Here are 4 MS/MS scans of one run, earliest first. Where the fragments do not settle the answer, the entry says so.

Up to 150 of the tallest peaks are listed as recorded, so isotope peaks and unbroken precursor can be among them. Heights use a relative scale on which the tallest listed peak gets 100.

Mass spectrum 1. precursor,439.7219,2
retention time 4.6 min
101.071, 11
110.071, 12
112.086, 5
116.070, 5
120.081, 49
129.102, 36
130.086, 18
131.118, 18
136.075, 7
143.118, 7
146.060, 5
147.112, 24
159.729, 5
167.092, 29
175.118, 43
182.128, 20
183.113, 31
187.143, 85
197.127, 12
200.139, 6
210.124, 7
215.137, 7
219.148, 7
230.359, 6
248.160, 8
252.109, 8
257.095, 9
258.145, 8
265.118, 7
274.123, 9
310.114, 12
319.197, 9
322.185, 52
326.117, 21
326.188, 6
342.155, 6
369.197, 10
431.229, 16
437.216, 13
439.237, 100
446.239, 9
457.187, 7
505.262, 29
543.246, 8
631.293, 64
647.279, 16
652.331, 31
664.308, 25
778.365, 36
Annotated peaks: none made
Proposed peptides: not identified

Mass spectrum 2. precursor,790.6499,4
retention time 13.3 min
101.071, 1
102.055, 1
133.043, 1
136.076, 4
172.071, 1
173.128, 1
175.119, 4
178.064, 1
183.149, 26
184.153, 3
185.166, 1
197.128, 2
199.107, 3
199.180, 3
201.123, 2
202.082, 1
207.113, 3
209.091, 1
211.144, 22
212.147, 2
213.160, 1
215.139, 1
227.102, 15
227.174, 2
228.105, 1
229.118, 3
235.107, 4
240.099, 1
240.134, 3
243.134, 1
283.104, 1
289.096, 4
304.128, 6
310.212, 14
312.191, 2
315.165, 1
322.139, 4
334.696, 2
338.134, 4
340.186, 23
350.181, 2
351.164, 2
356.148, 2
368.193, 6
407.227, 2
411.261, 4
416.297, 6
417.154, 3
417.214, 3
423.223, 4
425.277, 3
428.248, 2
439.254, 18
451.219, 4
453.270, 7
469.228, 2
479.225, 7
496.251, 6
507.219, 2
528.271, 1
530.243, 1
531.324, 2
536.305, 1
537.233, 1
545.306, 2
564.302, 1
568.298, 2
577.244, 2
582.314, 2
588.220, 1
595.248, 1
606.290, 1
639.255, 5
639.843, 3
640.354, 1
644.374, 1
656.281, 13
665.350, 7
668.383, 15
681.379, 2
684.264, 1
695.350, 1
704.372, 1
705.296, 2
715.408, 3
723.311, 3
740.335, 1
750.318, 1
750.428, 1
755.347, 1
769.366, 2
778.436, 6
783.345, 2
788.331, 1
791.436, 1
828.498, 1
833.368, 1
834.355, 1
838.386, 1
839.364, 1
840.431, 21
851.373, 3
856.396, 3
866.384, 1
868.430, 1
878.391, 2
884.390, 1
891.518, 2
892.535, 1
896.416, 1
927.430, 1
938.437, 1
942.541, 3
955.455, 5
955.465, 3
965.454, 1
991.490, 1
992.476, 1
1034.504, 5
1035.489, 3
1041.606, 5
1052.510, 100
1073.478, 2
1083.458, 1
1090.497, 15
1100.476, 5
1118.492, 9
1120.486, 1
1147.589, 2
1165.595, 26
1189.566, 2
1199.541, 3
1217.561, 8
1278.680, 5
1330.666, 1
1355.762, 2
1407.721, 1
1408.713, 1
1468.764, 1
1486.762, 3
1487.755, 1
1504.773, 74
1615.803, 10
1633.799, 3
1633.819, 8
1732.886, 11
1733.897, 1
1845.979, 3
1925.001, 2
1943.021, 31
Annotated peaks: none made
Proposed peptides: no peptide assigned

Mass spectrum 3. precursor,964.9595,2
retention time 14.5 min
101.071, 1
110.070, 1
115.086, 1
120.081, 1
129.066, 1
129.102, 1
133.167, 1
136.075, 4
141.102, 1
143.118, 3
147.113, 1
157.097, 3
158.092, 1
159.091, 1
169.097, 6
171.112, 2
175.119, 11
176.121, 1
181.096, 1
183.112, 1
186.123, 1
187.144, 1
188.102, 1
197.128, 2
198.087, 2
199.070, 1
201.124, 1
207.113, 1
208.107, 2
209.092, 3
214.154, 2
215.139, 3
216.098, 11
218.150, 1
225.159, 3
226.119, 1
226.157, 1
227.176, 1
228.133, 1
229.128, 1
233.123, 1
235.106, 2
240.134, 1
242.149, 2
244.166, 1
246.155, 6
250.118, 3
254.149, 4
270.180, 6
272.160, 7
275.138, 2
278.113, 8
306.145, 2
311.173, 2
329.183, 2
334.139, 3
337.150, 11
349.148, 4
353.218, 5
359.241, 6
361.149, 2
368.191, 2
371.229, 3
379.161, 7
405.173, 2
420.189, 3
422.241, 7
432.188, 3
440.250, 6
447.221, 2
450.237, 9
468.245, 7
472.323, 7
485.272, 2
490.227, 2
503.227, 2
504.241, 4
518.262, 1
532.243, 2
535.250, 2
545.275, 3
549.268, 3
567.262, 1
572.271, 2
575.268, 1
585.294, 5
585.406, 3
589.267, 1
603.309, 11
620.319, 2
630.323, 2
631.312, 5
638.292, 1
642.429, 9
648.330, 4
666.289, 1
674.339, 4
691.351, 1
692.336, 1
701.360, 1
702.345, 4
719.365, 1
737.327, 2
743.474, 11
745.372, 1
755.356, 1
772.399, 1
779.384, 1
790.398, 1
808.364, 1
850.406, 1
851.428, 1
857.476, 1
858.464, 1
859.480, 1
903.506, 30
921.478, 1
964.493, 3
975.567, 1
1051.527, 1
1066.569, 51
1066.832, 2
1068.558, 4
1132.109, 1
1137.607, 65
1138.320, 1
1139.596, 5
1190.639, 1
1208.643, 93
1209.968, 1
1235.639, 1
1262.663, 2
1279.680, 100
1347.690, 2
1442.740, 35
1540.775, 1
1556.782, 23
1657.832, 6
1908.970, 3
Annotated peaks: none made
Proposed peptides: unknown

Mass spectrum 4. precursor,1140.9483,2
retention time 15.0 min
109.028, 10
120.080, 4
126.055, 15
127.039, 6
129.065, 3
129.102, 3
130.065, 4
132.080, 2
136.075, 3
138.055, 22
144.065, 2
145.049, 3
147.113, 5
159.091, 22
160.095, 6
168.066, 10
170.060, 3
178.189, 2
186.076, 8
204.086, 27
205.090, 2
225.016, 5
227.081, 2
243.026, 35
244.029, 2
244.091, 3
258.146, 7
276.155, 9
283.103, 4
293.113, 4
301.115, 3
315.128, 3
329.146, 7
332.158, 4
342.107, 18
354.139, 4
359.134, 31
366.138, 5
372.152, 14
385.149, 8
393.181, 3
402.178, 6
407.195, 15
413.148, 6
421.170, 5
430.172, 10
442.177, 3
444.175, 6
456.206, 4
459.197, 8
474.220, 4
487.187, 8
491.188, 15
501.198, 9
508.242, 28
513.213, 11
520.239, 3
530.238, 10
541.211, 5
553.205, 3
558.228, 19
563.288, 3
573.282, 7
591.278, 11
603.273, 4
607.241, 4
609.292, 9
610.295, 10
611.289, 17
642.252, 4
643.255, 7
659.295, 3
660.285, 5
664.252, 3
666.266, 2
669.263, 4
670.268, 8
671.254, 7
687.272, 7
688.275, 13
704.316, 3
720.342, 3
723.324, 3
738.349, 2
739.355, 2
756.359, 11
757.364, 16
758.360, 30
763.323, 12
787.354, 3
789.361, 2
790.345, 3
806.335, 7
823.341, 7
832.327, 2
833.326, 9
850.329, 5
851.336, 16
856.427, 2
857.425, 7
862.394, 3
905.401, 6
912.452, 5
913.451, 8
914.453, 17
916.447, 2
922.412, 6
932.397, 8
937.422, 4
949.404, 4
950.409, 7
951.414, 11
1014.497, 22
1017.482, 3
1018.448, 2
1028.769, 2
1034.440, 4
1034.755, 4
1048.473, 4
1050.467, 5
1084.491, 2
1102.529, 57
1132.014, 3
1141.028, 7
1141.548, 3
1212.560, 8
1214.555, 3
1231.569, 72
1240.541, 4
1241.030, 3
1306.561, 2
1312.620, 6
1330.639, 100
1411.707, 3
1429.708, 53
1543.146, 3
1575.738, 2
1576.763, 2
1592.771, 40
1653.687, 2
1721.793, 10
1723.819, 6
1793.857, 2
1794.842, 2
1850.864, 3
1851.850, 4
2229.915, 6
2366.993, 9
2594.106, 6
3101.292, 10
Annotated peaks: none made
Proposed peptides: no peptide assigned

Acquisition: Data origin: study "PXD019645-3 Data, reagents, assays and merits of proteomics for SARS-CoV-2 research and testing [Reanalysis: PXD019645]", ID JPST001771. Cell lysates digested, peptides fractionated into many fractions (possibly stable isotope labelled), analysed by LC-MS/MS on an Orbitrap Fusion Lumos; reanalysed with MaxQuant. The peptides come from proteins digested with trypsin. Instrument = Orbitrap Fusion Lumos.